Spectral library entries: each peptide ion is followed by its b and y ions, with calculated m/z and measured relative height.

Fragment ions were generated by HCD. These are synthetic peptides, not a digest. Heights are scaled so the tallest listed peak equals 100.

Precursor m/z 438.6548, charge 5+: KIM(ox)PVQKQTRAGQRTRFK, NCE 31
147.113 9 y1, 195.114 4 b3++, 242.186 3 b2, 294.181 1 y2, 389.222 15 b3, 407.571 5 y10+++,
433.252 3 b11+++, 446.759 7 y7++, 450.257 30 y11+++, 482.278 5 y8++, 485.281 2 b8++, 486.274 6 b4,
492.955 85 y12+++, 535.641 100 y13+++, 551.330 2 y4, 568.664 13 y14+++, 585.343 4 b5, 601.015 69 y15+++,
650.027 3 y16+++, 674.881 1 y11++, 738.929 2 y12++

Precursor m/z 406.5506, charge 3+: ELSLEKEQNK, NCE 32
147.113 24 y1, 195.111 5 y3++, 243.134 15 b2, 261.156 27 y2, 323.680 24 y5++, 330.166 8 b3,
388.201 35 y6++, 389.214 19 y3, 444.743 47 y7++, 479.248 14 b8++, 488.259 100 y8++, 518.257 55 y4,
544.801 3 y9++, 646.352 56 y5, 775.394 64 y6, 888.479 3 y7, 975.511 1 y8

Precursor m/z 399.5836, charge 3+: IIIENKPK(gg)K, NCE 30
147.113 14 y1, 227.175 36 b2, 307.703 5 y4++, 356.224 19 b6++, 364.724 16 y5++, 389.251 10 y2,
404.750 45 b7++, 485.788 43 y7++, 486.303 100 y3, 542.330 17 y8++, 614.398 31 y4, 711.440 21 b6,
728.441 36 y5, 808.493 12 b7, 857.484 35 y6, 970.568 4 y7

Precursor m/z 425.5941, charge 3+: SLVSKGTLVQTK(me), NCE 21
201.123 13 b2, 390.235 3 y3, 444.779 5 y8++, 488.295 16 y9++, 489.303 4 y4, 537.830 100 y10++,
594.372 4 y11++, 602.387 1 y5, 760.456 5 y7, 786.472 1 b8

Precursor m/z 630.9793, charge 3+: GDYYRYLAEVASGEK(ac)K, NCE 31
147.113 5 y1, 173.056 3 b2, 295.661 5 y5++, 317.218 35 y2, 331.179 6 y6++, 336.119 1 b3,
380.714 2 y7++, 446.261 4 y3, 466.219 4 b7++, 501.738 8 b8++, 503.282 37 y4, 566.259 11 b9++,
590.314 90 y5, 615.793 1 b10++, 655.283 10 b5, 661.352 99 y6, 696.878 3 y12++, 760.420 27 y7,
778.409 8 y13++, 818.347 13 b6, 859.941 8 y14++, 889.463 13 y8, 931.431 24 b7, 960.500 13 y9,
1002.468 34 b8, 1131.510 100 b9, 1230.579 11 b10

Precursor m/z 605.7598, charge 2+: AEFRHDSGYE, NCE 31
148.060 37 y1, 201.087 17 b2, 311.124 35 y2, 321.161 2 b5++, 368.145 3 y3, 378.675 17 b6++,
422.191 28 b7++, 450.702 100 b8++, 455.177 5 y4, 504.257 17 b4, 505.720 22 y8++, 532.233 57 b9++,
570.241 8 y9++, 641.315 13 b5, 707.263 5 y6, 756.342 28 b6, 843.374 12 b7, 863.364 10 y7,
900.396 62 b8, 1010.433 18 y8, 1063.459 15 b9

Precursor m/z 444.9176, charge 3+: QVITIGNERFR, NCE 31
175.119 8 y1, 228.134 4 b2, 239.648 3 y3++, 322.187 2 y2, 389.701 30 y6++, 446.243 32 y7++,
478.288 2 y3, 496.767 100 y8++, 553.309 93 y9++, 602.844 8 y10++, 778.395 2 y6

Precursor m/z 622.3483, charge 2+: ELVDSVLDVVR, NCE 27
175.119 10 y1, 243.134 83 b2, 274.187 11 y2, 342.202 10 b3, 373.256 15 y3, 457.229 5 b4,
488.283 39 y4, 501.285 6 y9++, 544.261 5 b5, 601.367 89 y5, 643.330 2 b6, 700.435 30 y6,
787.467 46 y7, 902.494 100 y8, 1001.563 57 y9

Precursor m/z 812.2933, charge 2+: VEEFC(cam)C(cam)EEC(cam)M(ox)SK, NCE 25
147.113 9 y1, 229.118 100 b2, 234.145 21 y2, 358.161 77 b3, 381.180 15 y3, 480.167 3 y7++,
505.229 21 b4, 541.211 37 y4, 560.182 40 y8++, 633.717 39 y9++, 665.260 11 b5, 670.253 36 y5,
698.238 42 y10++, 762.759 20 y11++, 799.296 36 y6, 825.291 6 b6, 954.333 8 b7, 959.327 88 y7,
1083.376 7 b8, 1119.357 100 y8, 1243.406 3 b9, 1266.426 71 y9, 1390.442 3 b10, 1395.468 51 y10,
1477.474 3 b11, 1524.511 4 y11

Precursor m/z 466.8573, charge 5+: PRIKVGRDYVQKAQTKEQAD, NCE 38
134.045 100 y1, 205.082 26 y2, 248.174 23 b4++, 254.161 100 b2, 269.849 2 b7+++, 297.708 19 b5++,
308.191 22 b8+++, 333.140 2 y3, 362.545 14 b9+++, 367.245 11 b3, 395.568 9 b10+++, 404.269 8 b7++,
438.254 18 b11+++, 461.783 75 b8++, 480.953 4 b12+++, 495.340 32 b4, 504.632 22 b13+++, 509.762 16 y9++,
543.314 60 b9++, 547.318 7 b14+++, 581.000 19 b15+++, 592.849 75 b10++, 623.699 8 b16+++, 656.878 93 b11++,
666.713 5 b17+++, 691.326 11 y6, 720.925 27 b12++, 756.444 10 b13++, 820.473 6 b14++, 870.997 5 b15++,
1018.516 4 y9

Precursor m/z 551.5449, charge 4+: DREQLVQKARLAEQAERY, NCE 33
182.081 29 y1, 201.093 2 b3++, 265.122 3 b4++, 269.635 2 y4++, 333.664 2 y5++, 338.182 11 y2,
371.198 12 b6++, 401.178 1 b3, 408.898 2 b10+++, 435.227 4 b7++, 445.577 4 y11+++, 467.225 14 y3,
470.272 5 b12+++, 488.264 2 y12+++, 499.275 4 b8++, 513.286 14 b13+++, 521.286 1 y13+++, 529.237 7 b4,
534.793 3 b9++, 538.262 37 y4, 555.973 10 b14+++, 568.296 6 y9++, 603.815 61 y10++, 612.844 1 b10++,
622.666 2 b16+++, 642.321 9 b5, 666.321 16 y5, 667.862 100 y11++, 704.905 5 b12++, 731.892 54 y12++,
741.389 23 b6, 769.426 14 b13++, 795.363 4 y6, 833.455 3 b14++, 866.400 2 y7, 869.448 9 b7,
979.484 2 y8

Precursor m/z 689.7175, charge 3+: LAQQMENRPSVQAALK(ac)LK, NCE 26
147.113 4 y1, 185.128 15 b2, 260.197 5 y2, 313.187 14 b3, 430.302 4 y3, 441.246 8 b4,
486.240 2 b8++, 543.386 4 y4, 548.840 5 y10++, 572.286 6 b5, 578.282 2 b10++, 614.424 7 y5,
626.890 8 y11++, 683.912 28 y12++, 685.461 14 y6, 691.846 4 b12++, 701.329 2 b6, 748.433 60 y13++,
813.519 11 y7, 813.953 96 y14++, 877.983 100 y15++, 942.012 44 y16++, 971.473 2 b8, 977.531 29 y17++,
1096.672 5 y10, 1254.626 1 b11

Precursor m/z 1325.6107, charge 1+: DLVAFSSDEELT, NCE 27
229.118 18 b2, 233.150 2 y2, 328.187 56 b3, 362.192 2 y3, 399.224 100 b4, 491.235 1 y4,
546.292 78 b5, 606.262 1 y5, 633.324 44 b6, 693.294 4 y6, 720.356 9 b7, 780.326 14 y7,
835.383 26 b8, 927.394 13 y8, 964.426 45 b9, 998.431 9 y9, 1093.468 69 b10, 1097.500 2 y10,
1206.552 19 b11